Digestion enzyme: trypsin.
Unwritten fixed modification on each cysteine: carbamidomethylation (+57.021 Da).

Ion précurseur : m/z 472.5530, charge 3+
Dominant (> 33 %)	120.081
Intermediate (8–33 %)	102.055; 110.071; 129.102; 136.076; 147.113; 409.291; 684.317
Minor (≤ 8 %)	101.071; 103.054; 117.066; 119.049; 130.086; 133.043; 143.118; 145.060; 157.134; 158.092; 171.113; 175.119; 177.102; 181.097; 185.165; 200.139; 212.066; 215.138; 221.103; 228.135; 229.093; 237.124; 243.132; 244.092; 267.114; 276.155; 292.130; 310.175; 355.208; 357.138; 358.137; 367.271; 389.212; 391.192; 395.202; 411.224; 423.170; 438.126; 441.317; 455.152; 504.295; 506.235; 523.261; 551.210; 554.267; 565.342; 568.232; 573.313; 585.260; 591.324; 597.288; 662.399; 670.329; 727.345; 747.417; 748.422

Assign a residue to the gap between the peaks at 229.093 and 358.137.
Delta = 129.044; match: glutamate (E) (residue mass 129.043).

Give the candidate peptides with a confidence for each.
NNENLFSGETYK
Confidence in the match: 0.99

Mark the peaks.
102.055 -> imm E, 117.066 -> int. SG-CO, 120.081 -> imm F, 129.102 -> y1-H2O, 130.086 -> y1-NH3, 136.076 -> imm Y, 145.060 -> int. SG, 147.113 -> y1, 200.139 -> int. NL-CO, 212.066 -> b2-NH3, 228.135 -> int. NL, 229.093 -> b2, 244.092 -> int. NE, 292.130 -> int. FSG, 310.175 -> y2, 358.137 -> b3, 411.224 -> y3, 455.152 -> b4-NH3, 568.232 -> b5-NH3, 585.260 -> b5, 597.288 -> y5, 684.317 -> y6